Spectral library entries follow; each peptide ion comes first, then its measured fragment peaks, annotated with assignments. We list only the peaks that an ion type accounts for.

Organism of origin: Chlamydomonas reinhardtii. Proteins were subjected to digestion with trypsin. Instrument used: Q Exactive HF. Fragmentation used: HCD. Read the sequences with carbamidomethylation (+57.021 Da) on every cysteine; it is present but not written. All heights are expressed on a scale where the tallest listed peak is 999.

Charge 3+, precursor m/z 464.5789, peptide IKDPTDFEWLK
• 102.055;101 (imm E)
• 120.081;999 (imm F)
• 129.102;936 (y1-18)
• 130.086;268 (y1-17)
• 147.113;436 (y1)
• 159.092;502 (imm W)
• 242.186;159 (b2)
• 260.197;320 (y2)
• 296.124;78 (internal DPT-18)
• 314.133;151 (internal DPT)
• 357.213;188 (b3)
• 392.144;135 (internal DFE)
• 429.161;108 (internal DPTD)
• 446.276;337 (y3)
• 575.320;260 (y4)
• 578.221;58 (internal DFEW)
• 670.339;60 (b6)
• 722.387;210 (y5)
• 837.413;166 (y6)
• 1035.511;83 (y8)
Match confidence: confident, 99%

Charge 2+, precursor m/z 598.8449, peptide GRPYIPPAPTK
• 129.102;255 (y1-18)
• 130.086;218 (y1-17)
• 136.076;28 (imm Y)
• 147.113;481 (y1)
• 171.113;174 (internal PT-28)
• 195.113;51 (internal PP)
• 197.103;373 (b2-17)
• 199.108;217 (internal PT)
• 214.131;241 (b2)
• 230.150;98 (y2-18)
• 233.129;43 (internal PY-28)
• 248.161;300 (y2)
• 261.123;83 (internal PY)
• 266.150;212 (internal PPA)
• 327.203;156 (y3-18)
• 342.695;335 (b6^2)
• 345.213;999 (y3)
• 391.222;144 (b7^2)
• 416.250;56 (y4)
• 426.740;52 (b8^2)
• 464.250;46 (internal PPAPT)
• 471.262;28 (internal PYIP)
• 474.246;96 (b4)
• 475.266;70 (b9^2)
• 513.303;76 (y5)
• 559.336;419 (a5)
• 570.306;43 (b5-17)
• 587.330;667 (b5)
• 589.840;66 (precursor-18^2)
• 592.345;134 (y6-18)
• 610.356;575 (y6)
• 639.352;35 (internal PYIPPA)
• 684.385;59 (b6)
• 723.442;36 (y7)
• 824.477;839 (a8)
• 852.472;948 (b8)
• 983.554;111 (y9)
• 1022.585;86 (a10)
• 1032.559;28 (b10-18)
• 1050.570;55 (b10)
Match confidence: confident, 99%

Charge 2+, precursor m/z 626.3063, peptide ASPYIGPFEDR
• 120.082;73 (imm F)
• 131.082;72 (a2)
• 136.076;143 (imm Y)
• 155.082;33 (internal GP)
• 159.077;70 (b2)
• 175.119;349 (y1)
• 185.093;44 (internal SP)
• 233.129;905 (internal PY-28)
• 238.119;103 (b3-18)
• 256.129;34 (b3)
• 261.124;817 (internal PY)
• 273.118;28 (y2-17)
• 277.119;46 (internal FE)
• 290.146;127 (y2)
• 332.159;42 (y5^2)
• 348.155;54 (internal SPY)
• 374.208;73 (internal PYI)
• 391.198;62 (a4)
• 419.191;69 (b4)
• 461.237;27 (internal SPYI)
• 547.271;47 (y9^2)
• 566.259;30 (y4)
• 663.312;292 (y5)
• 703.308;38 (y6-17)
• 720.331;999 (y6)
• 833.415;680 (b8)
• 996.479;257 (y8)
• 1093.523;95 (y9)
Match confidence: confident, 99%

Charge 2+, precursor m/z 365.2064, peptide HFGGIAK
• 101.107;21 (imm K)
• 110.072;999 (imm H)
• 120.081;45 (imm F)
• 129.102;523 (y1-18)
• 130.086;407 (y1-17)
• 147.113;417 (y1)
• 157.134;26 (internal IA-28)
• 185.129;27 (internal IA)
• 191.085;24 (b4-18^2)
• 200.140;77 (y2-18)
• 201.123;26 (y2-17)
• 218.150;245 (y2)
• 228.134;61 (internal GGI)
• 257.140;255 (a2)
• 262.118;91 (internal FGG)
• 285.134;288 (b2)
• 299.170;34 (internal GGIA)
• 324.144;32 (b3-18)
• 375.200;21 (internal FGGI)
• 399.178;155 (b4)
• 445.278;87 (y5)
• 484.266;163 (a5)
• 494.254;22 (b5-18)
• 512.261;159 (b5)
• 555.303;35 (a6)
• 583.294;28 (b6)
• 592.345;120 (y6)
Match confidence: confident, 99%

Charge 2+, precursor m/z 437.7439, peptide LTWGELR
• 112.087;49 (imm R-17)
• 159.092;777 (imm W)
• 175.119;434 (y1)
• 187.144;628 (a2)
• 215.139;272 (b2)
• 260.139;119 (internal TW-28)
• 271.177;95 (y2-17)
• 288.136;52 (internal TW)
• 288.203;578 (y2)
• 322.163;352 (y5-17^2)
• 373.150;63 (internal WGE)
• 417.246;79 (y3)
• 457.238;50 (y4-17)
• 474.267;754 (y4)
• 643.320;85 (y5-17)
• 660.346;999 (y5)
• 761.394;297 (y6)
Match confidence: confident, 99%

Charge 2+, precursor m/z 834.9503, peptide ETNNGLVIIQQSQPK
• 101.071;74 (imm Q)
• 102.055;64 (a1)
• 129.102;88 (y1-18)
• 147.113;98 (y1)
• 213.087;127 (b2-18)
• 213.159;77 (internal LV)
• 216.098;132 (internal TN)
• 226.155;132 (y2-18)
• 229.093;207 (internal NN)
• 231.097;81 (b2)
• 242.150;114 (internal IQ)
• 244.165;659 (y2)
• 257.124;95 (internal QQ)
• 285.155;86 (internal NGL)
• 286.114;220 (internal NNG)
• 326.145;103 (internal QQS-18)
• 327.129;147 (b3-18)
• 344.156;121 (internal QQS)
• 354.214;67 (y3-18)
• 355.196;115 (y3-17)
• 355.233;69 (internal IIQ)
• 370.208;100 (internal IQQ)
• 372.224;90 (y3)
• 399.199;82 (internal NNGL)
• 442.155;67 (b4-17)
• 459.256;244 (y4)
• 498.195;694 (b5-18)
• 516.202;98 (b5)
• 587.313;218 (y5)
• 611.278;158 (b6-18)
• 612.267;188 (b6-17)
• 697.359;69 (y6-18)
• 698.353;209 (y6-17)
• 710.343;81 (b7-18)
• 711.336;122 (b7-17)
• 715.374;340 (y6)
• 828.457;632 (y7)
• 941.540;999 (y8)
• 1040.609;793 (y9)
• 1153.691;123 (y10)
• 1210.718;189 (y11)
Match confidence: confident, 99%